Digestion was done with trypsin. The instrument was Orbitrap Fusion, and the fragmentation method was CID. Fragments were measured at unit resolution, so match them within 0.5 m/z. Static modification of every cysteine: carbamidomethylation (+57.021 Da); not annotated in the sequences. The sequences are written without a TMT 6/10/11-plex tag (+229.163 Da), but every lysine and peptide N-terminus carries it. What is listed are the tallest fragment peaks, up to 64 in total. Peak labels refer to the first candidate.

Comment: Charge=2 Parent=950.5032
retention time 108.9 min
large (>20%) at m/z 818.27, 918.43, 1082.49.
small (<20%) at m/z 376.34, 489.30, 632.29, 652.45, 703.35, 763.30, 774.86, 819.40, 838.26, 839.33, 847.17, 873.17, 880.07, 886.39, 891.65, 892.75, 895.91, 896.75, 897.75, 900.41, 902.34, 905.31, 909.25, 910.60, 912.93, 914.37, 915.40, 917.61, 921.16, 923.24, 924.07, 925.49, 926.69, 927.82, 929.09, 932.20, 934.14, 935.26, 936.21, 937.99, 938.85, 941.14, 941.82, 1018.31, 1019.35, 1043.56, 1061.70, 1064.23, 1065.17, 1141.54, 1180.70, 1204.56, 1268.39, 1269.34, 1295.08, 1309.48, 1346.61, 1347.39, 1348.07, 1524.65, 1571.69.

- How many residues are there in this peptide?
  Its length is 12 residues.

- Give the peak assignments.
  376.34 [y1] | 652.45 [y3] | 1082.49 [y6] | 632.29 [b4] | 818.27 [b6] | 1180.70 [y7-NH3] | 819.40 [b6 isotope]

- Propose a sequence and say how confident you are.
  VTSDADPM(+15.99)WYLK - 99%

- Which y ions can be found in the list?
  y1, y3 and y6.

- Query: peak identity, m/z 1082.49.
  The signal at m/z 1082.49 corresponds to y6, namely the last 6 residues (PMWYLK), charge 1+.